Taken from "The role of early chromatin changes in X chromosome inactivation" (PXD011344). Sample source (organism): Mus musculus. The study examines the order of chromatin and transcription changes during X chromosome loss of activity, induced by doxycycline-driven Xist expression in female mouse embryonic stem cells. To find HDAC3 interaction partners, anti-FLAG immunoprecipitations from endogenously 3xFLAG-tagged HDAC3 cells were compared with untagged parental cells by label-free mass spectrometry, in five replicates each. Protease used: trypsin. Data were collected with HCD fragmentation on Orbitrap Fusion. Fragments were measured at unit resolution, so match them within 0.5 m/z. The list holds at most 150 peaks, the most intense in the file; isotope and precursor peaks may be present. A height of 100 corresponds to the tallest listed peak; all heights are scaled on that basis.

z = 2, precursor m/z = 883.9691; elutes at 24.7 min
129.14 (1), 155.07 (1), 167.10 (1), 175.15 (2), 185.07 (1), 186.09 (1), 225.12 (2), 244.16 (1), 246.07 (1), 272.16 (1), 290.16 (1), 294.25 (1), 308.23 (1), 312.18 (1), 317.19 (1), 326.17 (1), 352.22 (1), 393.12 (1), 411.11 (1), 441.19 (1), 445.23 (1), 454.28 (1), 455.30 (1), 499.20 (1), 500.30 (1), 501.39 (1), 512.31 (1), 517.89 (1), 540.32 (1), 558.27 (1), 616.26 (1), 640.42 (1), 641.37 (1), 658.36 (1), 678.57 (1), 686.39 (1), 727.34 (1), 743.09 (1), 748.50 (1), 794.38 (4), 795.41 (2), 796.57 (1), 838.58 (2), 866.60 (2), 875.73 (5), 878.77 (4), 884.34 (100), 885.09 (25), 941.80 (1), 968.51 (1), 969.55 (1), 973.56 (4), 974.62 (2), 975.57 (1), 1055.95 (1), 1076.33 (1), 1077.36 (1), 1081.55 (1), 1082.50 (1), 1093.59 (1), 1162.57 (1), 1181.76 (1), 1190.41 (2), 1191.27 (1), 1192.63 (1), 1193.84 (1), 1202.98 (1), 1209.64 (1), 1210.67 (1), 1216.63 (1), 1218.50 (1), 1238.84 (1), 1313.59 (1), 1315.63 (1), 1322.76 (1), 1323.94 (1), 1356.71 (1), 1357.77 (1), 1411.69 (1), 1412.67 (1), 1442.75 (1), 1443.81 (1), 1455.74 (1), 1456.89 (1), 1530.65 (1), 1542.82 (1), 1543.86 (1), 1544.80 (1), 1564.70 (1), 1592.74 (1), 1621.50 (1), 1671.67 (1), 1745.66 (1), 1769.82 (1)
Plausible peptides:
* GIHPIRIADGYEQAAR, confident
Matched intensity: 10%
Cleavages seen: 8 of 15
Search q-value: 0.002
Protein's organism: Mus musculus
Neutral mass: 1765.924 Da
Order taken from the database: G1-H3, P4-R6, I7-D9, G10-Y11
Assignments: 973.56 (b9), 794.38 (y7), 974.62 (b9 M+1), 175.15 (y1), 795.41 (y7 M+1), 308.23 (b3), 1093.59 (y10), 500.30 (b5-H2O), 445.23 (y4), 290.16 (b3-H2O), 317.19 (y3), 1322.76 (b12), 1193.84 (b11), 1442.75 (y13-NH3), 1443.81 (y13-NH3 M+1), 246.07 (y2), 1592.74 (b15)